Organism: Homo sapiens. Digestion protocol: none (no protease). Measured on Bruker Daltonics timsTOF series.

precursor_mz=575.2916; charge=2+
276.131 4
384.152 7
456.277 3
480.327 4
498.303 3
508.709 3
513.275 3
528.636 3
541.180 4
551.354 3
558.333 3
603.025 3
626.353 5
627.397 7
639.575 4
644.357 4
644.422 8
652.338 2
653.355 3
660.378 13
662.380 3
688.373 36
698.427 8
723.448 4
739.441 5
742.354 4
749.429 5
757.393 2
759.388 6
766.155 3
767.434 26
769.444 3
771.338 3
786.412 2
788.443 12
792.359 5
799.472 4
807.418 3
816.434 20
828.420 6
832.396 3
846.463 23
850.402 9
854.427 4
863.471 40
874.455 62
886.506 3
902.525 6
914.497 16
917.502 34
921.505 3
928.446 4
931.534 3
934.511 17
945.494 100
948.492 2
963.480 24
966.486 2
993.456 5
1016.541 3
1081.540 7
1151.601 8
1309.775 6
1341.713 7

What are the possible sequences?
SVIRTMWAW 0.99

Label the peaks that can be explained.
276.131 is y2, 456.277 is b4, 660.378 is a6, 688.373 is b6, 832.396 is y6-H2O, 846.463 is a7, 850.402 is y6, 874.455 is b7, 917.502 is a8, 928.446 is b8-NH3, 945.494 is b8, 963.480 is y7